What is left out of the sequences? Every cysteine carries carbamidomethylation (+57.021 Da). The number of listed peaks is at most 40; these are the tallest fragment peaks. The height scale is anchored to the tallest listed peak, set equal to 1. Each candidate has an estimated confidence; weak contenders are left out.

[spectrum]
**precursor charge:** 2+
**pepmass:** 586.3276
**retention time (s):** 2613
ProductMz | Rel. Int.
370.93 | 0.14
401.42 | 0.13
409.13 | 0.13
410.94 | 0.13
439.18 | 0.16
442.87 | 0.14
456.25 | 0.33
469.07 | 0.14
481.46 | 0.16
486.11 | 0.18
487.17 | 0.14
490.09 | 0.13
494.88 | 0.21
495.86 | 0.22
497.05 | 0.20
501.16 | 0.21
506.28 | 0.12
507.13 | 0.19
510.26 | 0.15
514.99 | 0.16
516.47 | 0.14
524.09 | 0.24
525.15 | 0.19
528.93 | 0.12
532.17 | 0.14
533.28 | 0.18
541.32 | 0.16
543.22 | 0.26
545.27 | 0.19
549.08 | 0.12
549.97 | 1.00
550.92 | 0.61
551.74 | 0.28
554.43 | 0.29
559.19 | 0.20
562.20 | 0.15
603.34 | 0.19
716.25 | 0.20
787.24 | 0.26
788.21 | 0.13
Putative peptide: IAAEALM[+15.9949]APIR (0.90)
Chemical formula: C51H90N14O15S; Error: -2.1 ppm; Intensity explained: 12%; Bond coverage: 2 of 10; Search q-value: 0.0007; Taxon: Pseudomonas putida; Observed mass: 1170.641 Da; Order not fixed by the main ion series: I1-L6, A8-R11
Ions assigned: y4+ (456.25) | b8+ or y7+ (787.24) | y6+ or b7+ (716.25) | y5+ (603.34)

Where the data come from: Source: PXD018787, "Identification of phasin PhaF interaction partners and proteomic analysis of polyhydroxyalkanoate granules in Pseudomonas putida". The origin of the sample is Pseudomonas putida KT2440. Conditions of this sample: strain: KT2440; material: PHA granules; medium: M63 nitrogen-limited minimal medium with 15 mM sodium octanoate; time: 24 hours; extract: glycerol gradient granule isolation. The digesting enzyme was trypsin. Instrument: LTQ Orbitrap Velos, CID. Fragment masses are of low resolution, good to about 0.5 m/z.